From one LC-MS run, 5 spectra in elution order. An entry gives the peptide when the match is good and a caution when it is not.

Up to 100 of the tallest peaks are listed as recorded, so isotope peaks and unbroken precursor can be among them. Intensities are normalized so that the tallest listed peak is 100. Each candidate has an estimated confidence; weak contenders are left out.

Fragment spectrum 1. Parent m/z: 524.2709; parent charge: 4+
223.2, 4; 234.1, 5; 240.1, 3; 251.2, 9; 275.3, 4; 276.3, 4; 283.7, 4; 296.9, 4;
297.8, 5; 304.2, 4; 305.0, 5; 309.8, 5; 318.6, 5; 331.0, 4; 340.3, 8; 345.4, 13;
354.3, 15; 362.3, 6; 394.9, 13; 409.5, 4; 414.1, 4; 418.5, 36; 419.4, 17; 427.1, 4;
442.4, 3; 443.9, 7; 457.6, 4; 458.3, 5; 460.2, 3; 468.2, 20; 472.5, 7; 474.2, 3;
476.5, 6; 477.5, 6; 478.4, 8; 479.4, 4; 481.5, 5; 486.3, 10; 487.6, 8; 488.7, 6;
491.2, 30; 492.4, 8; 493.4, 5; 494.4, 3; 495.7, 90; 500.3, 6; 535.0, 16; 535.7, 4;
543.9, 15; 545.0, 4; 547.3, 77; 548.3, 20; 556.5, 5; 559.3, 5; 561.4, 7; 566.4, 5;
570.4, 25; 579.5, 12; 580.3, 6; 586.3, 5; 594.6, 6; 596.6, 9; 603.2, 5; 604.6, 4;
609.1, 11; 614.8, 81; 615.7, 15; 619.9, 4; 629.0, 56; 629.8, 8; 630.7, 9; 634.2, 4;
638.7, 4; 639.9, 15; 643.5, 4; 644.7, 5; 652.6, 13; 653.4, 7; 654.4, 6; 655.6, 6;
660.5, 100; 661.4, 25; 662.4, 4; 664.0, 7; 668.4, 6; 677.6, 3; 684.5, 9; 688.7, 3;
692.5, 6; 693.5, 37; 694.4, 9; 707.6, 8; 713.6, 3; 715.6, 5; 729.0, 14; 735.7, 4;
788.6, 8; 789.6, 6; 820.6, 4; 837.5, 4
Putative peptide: LHRQTAEYSAFKLENER picked at isotope +2
ID confidence: almost certain, 98%
Modifications: none; Explained intensity: 49%; Measured neutral mass: 2093.054 Da (M+2 peak)
Fragment ions: b2 = 251.2 | y2 = 304.2 | b6^2 = 354.3 | y6^2 = 394.9 | y3 = 418.5 | b9-H2O^2 = 535.0 | b9^2 = 543.9 | y4 = 547.3 | y4 13C = 548.3 | b10-H2O^2 = 570.4 | b10^2 = 579.5 | y15^3 = 614.8 | y10^2 = 629.0 | y5 = 660.5 | y5 13C = 661.4 | y11^2 = 693.5 | b6 = 707.6 | y12^2 = 729.0 | y6 = 788.6

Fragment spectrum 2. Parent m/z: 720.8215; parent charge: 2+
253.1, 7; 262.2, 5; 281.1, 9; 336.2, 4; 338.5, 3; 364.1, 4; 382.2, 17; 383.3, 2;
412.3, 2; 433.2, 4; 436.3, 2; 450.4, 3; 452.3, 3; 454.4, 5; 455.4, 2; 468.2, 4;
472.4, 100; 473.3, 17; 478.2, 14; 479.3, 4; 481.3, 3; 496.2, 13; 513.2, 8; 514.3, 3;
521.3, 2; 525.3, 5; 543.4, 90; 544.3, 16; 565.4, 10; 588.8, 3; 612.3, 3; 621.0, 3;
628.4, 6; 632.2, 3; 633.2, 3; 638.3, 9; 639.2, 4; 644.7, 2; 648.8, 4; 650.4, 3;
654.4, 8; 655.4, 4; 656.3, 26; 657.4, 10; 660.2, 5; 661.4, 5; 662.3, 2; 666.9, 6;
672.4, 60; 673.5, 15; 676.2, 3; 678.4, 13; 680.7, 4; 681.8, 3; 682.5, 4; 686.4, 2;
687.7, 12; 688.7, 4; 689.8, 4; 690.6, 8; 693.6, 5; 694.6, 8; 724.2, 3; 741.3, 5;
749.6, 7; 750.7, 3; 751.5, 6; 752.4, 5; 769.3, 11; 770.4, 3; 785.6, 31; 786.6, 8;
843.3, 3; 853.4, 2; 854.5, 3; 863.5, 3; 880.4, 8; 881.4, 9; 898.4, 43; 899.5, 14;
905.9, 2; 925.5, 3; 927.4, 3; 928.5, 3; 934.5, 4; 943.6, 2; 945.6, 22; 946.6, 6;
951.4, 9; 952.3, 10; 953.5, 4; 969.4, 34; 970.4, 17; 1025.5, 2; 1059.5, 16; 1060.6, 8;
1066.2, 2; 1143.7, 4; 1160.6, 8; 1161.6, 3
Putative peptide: C[+39.9949]HTNC[+57.0215]LEAPLSR
ID confidence: more likely than not, 75%
Measured neutral mass: 1439.628 Da
Fragment ions: a2 = 253.1 | y2 = 262.2 | b2 = 281.1 | b3-H2O = 364.1 | b3 = 382.2 | b3 13C = 383.3 | a4 = 468.2 | y4 = 472.4 | b4-H2O = 478.2 | b4 = 496.2 | y5 = 543.4 | y5 13C = 544.3 | b5-H2O = 638.3 | y6-H2O = 654.4 | b5 = 656.3 | b5 13C = 657.4 | y6 = 672.4 | y6 13C = 673.5 | b6 = 769.3 | b6 13C = 770.4 | y7 = 785.6 | y7 13C = 786.6 | b7-H2O = 880.4 | b7-NH3 = 881.4 | b7 = 898.4 | b7 13C = 899.5 | y8 = 945.6 | y8 13C = 946.6 | b8-H2O = 951.4 | b8-NH3 = 952.3 | b8-NH3 13C = 953.5 | b8 = 969.4 | b8 13C = 970.4 | y9 = 1059.5 | y9 13C = 1060.6 | y10 = 1160.6

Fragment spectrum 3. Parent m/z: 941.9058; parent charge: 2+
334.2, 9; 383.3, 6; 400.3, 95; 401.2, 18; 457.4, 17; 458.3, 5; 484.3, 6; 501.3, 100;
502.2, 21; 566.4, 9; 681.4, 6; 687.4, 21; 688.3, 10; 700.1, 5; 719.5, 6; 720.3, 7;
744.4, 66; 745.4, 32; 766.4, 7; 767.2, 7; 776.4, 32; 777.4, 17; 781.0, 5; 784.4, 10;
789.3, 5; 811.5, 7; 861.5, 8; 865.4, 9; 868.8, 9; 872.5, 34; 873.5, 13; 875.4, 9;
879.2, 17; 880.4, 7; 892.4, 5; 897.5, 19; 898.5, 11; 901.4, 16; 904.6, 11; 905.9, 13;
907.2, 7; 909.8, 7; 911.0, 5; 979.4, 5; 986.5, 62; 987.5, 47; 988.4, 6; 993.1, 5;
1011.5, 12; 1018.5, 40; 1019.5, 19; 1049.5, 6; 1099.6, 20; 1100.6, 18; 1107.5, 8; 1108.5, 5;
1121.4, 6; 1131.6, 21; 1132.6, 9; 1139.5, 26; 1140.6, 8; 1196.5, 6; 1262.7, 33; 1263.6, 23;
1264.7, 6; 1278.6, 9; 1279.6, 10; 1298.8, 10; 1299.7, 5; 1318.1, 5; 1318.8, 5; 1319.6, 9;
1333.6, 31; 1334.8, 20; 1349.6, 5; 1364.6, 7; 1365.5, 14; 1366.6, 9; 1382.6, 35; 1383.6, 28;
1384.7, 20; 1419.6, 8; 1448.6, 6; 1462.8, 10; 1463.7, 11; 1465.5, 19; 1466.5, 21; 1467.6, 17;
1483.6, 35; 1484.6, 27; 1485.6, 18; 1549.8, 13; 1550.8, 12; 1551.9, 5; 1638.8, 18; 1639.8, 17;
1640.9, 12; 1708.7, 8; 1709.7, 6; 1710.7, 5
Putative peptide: M[+15.9949]DASEAM[+31.9898]INQGWTPQR
ID confidence: highly likely, 90%
Modifications: oxidation on M1 and dioxidation on M7; Explained intensity: 64%; Measured neutral mass: 1881.797 Da
Fragment ions: b3 = 334.2 | y3-NH3 = 383.3 | y3 = 400.3 | y3 13C = 401.2 | y4-NH3 = 484.3 | y4 = 501.3 | y4 13C = 502.2 | y5 = 687.4 | y5 13C = 688.3 | y6 = 744.4 | y6 13C = 745.4 | b7 = 784.4 | y7 = 872.5 | y7 13C = 873.5 | b8 = 897.5 | b8 13C = 898.5 | y8 = 986.5 | y8 13C = 987.5 | b9 = 1011.5 | y9 = 1099.6 | b10-H2O = 1121.4 | b10 = 1139.5 | b10 13C = 1140.6 | b11 = 1196.5 | y10 = 1262.7 | y10 13C = 1263.6 | y11 = 1333.6 | y11 13C = 1334.8 | b12-H2O = 1364.6 | b12-NH3 = 1365.5 | b12-NH3 13C = 1366.6 | b12 = 1382.6 | b12 13C = 1383.6 | y12 = 1462.8 | y12 13C = 1463.7 | b13-H2O = 1465.5 | b13-NH3 = 1466.5 | b13-NH3 13C = 1467.6 | b13 = 1483.6 | b13 13C = 1484.6 | y13 = 1549.8 | y13 13C = 1550.8 | b15 = 1708.7 | b15 13C = 1709.7

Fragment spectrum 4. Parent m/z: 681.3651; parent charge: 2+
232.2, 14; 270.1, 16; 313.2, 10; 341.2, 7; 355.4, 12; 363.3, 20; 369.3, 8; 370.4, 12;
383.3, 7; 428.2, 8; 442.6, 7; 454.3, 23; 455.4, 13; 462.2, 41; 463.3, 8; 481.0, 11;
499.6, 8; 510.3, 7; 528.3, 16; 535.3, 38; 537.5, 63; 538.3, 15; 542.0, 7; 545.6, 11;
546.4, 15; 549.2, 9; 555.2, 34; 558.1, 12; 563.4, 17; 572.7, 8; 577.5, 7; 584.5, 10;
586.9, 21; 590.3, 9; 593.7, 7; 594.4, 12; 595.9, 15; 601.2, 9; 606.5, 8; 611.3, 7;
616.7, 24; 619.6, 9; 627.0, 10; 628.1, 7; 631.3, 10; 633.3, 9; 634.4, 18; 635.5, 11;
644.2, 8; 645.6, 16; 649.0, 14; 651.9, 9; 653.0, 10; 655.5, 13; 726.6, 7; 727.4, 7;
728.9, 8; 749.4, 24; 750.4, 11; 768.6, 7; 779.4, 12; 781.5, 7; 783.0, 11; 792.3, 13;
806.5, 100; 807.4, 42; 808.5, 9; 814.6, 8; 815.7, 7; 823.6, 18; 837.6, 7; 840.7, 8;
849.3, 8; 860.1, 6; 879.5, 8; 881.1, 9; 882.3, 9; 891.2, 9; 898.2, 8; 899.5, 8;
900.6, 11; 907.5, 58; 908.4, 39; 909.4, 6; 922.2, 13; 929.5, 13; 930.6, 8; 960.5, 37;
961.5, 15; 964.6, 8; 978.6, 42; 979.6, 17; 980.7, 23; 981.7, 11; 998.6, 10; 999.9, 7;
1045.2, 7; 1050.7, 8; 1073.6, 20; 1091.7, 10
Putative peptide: GLVIATGDATVMGR picked at isotope +1
ID confidence: almost certain, 99%
Modifications: none; Explained intensity: 46%; Measured neutral mass: 1360.716 Da (M+1 peak)
Fragment ions: y2 = 232.2 | b3 = 270.1 | a4 = 355.4 | y3 = 363.3 | b4 = 383.3 | b5 = 454.3 | y4 = 462.2 | y4 13C = 463.3 | y11-H2O^2 or b6-H2O = 537.5 | b6 = 555.2 | y5 = 563.4 | b7-H2O = 594.4 | y12^2 = 595.9 | y6 = 634.4 | b8 = 727.4 | y7 = 749.4 | y7 13C = 750.4 | y8 = 806.5 | y8 13C = 807.4 | b10 = 899.5 | y9 = 907.5 | y9 13C = 908.4 | y10 = 978.6 | y10 13C = 979.6 | b11 = 998.6 | y11-H2O = 1073.6 | y11 = 1091.7

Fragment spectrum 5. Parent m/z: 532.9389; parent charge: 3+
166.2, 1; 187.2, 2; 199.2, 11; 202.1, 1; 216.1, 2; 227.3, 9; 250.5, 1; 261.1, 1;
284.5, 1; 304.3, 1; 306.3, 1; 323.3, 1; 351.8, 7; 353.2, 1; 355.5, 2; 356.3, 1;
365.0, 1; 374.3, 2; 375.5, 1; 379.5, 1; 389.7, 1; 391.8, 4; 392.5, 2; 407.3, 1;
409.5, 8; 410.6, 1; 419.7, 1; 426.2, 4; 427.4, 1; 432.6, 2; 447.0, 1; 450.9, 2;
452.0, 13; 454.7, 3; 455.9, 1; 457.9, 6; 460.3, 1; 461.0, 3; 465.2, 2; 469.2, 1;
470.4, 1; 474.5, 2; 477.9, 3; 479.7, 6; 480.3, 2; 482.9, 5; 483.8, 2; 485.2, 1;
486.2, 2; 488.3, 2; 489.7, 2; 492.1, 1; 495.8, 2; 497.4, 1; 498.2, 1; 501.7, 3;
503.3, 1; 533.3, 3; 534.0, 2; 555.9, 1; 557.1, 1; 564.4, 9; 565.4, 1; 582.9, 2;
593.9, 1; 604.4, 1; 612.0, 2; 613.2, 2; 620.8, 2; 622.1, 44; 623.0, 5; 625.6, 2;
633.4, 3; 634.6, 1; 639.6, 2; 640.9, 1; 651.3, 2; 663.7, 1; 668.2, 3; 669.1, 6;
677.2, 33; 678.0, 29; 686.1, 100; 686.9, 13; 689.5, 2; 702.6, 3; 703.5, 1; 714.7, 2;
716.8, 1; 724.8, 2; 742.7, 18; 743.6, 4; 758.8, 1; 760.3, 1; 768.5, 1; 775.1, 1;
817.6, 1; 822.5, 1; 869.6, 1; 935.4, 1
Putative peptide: LLQDYFN[+0.9840]GRDLNK
ID confidence: highly likely, 95%
Modifications: deamidation on N7; Explained intensity: 52%; Measured neutral mass: 1595.795 Da
Fragment ions: a2 = 199.2 | b2 = 227.3 | y6^2 = 351.8 | y7^2 = 409.5 | y11-H2O^3 or y11-NH3^3 = 452.0 | y8^2 = 482.9 | y9^2 = 564.4 | y10^2 = 622.1 | b5 = 633.4 | b11^2 = 669.1 | y11^2 = 686.1 | y6 = 702.6 | y6 13C = 703.5 | y12^2 = 742.7

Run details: Species: Sus scrofa domesticus. Proteolytic enzyme: trypsin. Instrument used: LTQ Orbitrap Velos. Fragmentation used: CID. Fragment m/z values are accurate only to about 0.5.